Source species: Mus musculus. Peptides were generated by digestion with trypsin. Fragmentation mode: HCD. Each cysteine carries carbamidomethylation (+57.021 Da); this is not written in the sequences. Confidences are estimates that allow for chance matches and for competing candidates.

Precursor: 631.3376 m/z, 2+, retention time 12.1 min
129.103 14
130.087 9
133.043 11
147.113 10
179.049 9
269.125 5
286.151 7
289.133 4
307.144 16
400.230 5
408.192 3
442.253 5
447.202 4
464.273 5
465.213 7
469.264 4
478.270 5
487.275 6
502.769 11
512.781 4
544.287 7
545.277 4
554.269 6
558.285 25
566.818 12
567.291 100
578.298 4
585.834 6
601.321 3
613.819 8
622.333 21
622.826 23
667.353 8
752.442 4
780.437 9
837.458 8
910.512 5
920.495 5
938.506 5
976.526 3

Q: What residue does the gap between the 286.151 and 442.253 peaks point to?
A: With a residue mass of 156.101, arginine (R) matches the gap of 156.102.

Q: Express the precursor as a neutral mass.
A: Using (m/z − 1.00728) × 2, the mass is 1260.661 Da.

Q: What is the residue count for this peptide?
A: Residues: 10.

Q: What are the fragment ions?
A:
| m/z | ion |
|---|---|
| 147.113 | y1 +K |
| 307.144 | y2 +C |
| 408.192 | y3 +T |
| 465.213 | y4 +G |
| 578.298 | y5 +L |
| 976.526 | y8 +REI |
| 566.818 | y9(2+) +R |
| 286.151 | b2 +ER |
| 442.253 | b3 +R |
| 478.270 | b8(2+) |
| 558.285 | b9(2+) +C |
| 129.103 | y1-H2O |
| 130.087 | y1-NH3 |
| 289.133 | y2-H2O |
| 447.202 | y4-H2O |
| 269.125 | b2-NH3 |
| 554.269 | b4-NH3 |
| 667.353 | b5-NH3 |
| 780.437 | b6-NH3 |
| 837.458 | b7-NH3 |
| 938.506 | b8-NH3 |
| 469.264 | b8-H2O(2+) |
| 622.333 | parent-H2O(2+) |
| 622.826 | parent-NH3(2+) |
| 133.043 | immonium C(cam) |

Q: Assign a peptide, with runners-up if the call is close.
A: ERREILGTCK
Estimated confidence: 99%

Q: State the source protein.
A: Vinculin (Vcl, Q64727), residues 317 to 326.

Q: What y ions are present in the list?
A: y1, y2, y3, y4, y5, y8 and y9.